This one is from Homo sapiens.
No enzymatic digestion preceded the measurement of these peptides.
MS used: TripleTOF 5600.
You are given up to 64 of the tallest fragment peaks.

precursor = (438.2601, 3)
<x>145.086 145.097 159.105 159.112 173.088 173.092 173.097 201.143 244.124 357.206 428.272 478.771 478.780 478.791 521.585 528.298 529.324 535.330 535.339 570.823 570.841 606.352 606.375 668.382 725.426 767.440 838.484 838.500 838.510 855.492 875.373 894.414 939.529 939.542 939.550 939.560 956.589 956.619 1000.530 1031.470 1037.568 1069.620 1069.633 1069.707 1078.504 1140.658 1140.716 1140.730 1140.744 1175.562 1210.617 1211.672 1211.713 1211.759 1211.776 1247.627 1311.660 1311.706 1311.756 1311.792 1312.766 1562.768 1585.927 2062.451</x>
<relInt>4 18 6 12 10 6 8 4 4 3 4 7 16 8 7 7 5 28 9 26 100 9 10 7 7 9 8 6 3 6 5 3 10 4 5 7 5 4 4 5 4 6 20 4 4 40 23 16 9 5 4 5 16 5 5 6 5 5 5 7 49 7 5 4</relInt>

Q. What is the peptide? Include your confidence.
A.
1. TAALTAVRPSRVA (prob. 99%)

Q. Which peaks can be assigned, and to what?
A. 570.841 y11++ | 1312.766 prec+ | 1140.658 y11+ | 535.330 y10++ | 1069.633 y10+ | 145.097 a2+ | 478.780 y9++ | 1211.713 y12+ | 606.375 y12++ | 767.440 b8-NH3+ | 838.484 y8-NH3+ | 668.382 y6-NH3+ | 855.492 y8+ | 173.092 b2+ | 529.324 y5+ | 956.589 y9+ | 244.124 b3+ | 428.272 y8++ | 939.542 y9-NH3+ | 357.206 b4+